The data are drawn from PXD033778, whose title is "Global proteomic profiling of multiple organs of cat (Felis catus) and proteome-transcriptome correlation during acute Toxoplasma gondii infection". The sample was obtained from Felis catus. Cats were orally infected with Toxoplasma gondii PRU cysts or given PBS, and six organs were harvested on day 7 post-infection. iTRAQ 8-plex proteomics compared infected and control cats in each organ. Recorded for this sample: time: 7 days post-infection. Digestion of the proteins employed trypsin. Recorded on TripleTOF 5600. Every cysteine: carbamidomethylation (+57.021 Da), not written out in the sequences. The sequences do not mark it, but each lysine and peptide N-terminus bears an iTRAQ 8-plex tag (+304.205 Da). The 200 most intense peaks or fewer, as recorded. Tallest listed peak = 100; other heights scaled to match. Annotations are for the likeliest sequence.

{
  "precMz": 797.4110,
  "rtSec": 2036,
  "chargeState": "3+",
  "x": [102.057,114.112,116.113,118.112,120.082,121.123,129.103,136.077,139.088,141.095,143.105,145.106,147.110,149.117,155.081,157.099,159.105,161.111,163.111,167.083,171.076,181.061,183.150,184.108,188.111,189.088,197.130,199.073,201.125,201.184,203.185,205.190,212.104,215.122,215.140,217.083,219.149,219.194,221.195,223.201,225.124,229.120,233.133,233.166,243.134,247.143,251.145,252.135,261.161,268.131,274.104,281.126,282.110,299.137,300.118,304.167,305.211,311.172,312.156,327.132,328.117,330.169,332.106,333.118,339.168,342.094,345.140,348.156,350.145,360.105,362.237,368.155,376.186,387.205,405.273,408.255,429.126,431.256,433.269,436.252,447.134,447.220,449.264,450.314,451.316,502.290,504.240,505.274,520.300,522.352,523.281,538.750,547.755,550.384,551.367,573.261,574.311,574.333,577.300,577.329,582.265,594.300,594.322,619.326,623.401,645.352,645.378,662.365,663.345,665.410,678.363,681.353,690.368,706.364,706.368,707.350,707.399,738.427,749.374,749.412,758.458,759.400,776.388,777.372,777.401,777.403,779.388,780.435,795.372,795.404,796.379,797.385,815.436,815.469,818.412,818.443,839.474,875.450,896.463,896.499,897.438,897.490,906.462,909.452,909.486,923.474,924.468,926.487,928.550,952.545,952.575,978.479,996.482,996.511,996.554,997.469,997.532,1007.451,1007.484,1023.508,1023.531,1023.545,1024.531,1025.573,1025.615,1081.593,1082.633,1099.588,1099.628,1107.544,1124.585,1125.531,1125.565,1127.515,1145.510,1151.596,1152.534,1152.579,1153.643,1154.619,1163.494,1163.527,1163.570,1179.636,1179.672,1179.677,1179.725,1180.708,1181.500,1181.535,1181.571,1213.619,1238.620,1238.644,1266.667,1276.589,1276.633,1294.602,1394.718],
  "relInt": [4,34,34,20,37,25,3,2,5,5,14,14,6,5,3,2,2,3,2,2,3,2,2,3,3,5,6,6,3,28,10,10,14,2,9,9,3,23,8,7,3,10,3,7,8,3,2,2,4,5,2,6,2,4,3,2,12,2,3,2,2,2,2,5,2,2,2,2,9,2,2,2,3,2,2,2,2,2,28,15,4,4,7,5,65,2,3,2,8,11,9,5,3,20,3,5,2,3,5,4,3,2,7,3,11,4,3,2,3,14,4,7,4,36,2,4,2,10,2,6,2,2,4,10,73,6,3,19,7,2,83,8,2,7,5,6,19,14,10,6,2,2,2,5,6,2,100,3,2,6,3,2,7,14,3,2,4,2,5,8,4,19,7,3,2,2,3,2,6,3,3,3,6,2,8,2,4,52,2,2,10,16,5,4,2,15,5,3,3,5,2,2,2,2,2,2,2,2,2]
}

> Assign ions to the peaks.
y1 +K = 451.316, y2 +V = 550.384, y3 +D = 665.410, y4 +D = 780.435, y5 +E = 909.486, y6 +S = 996.511, y8 +LE = 1238.644, b1 +Q = 433.269, b2 +S = 520.300, b4 +GE = 706.364, b5 +A = 777.403, b6 +F = 924.468, b7 +V = 1023.545, b8 +E = 1152.579, y7-H2O = 1107.544, b2-H2O = 502.290, b6-H2O = 906.462, a1 = 405.273, a8 = 1124.585, internal SGE = 274.104, internal SED = 332.106, internal EDD-H2O = 342.094, internal SGEA = 345.140, internal EAF = 348.156, internal EDD = 360.105, internal FVE = 376.186, internal SEDD = 447.134, internal EAFV = 447.220, intact tag = 305.211, reporter ion = 114.112, reporter ion = 116.113, reporter ion = 118.112, reporter ion = 121.123

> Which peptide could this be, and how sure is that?
QSGEAFVELESEDDVK
ID confidence: 99%

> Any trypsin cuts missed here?
Count: 0.

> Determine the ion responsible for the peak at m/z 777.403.
Identity of m/z 777.403: b5 - the first 5 residues (QSGEA), charge 1+.

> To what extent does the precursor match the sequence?
Using the theoretical m/z of 797.4110, one obtains an error of +0.1 ppm.

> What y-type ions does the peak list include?
y1, y2, y3, y4, y5, y6 and y8.